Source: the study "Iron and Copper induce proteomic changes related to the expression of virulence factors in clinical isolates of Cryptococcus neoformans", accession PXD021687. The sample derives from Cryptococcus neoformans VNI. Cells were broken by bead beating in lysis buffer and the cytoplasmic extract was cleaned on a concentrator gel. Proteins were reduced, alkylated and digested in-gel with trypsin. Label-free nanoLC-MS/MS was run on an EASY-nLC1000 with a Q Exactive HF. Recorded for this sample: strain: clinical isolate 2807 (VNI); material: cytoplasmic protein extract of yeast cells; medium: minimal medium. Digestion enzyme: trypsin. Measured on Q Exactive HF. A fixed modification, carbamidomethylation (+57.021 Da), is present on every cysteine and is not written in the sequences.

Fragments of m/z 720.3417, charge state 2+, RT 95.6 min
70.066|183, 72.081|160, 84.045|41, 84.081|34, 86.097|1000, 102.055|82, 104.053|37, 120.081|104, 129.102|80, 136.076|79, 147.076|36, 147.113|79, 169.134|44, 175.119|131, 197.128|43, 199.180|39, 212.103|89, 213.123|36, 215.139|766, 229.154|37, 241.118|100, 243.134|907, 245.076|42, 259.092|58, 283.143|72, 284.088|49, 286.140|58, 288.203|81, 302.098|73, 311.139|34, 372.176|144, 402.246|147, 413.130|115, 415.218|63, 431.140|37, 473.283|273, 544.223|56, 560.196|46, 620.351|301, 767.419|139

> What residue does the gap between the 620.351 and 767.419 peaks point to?
The peaks are 147.068 apart, matching phenylalanine (F) with residue mass 147.068.

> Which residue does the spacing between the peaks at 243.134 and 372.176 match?
Gap of 129.042 observed, consistent with residue mass 129.043 for glutamate (E).

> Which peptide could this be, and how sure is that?
1. LEEGDEFFANLR 99%

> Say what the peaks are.
84.045 imm. E-H2O, 86.097 imm. L/I, 102.055 imm. E, 120.081 imm. F, 175.119 y1, 215.139 a2, 243.134 b2, 245.076 internal-DE, 259.092 internal-EE, 284.088 internal-EGD-H2O, 288.203 y2, 302.098 internal-EGD, 372.176 b3, 402.246 y3, 431.140 internal-EEGD, 473.283 y4, 544.223 b5, 620.351 y5, 767.419 y6

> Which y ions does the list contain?
y1, y2, y3, y4, y5 and y6.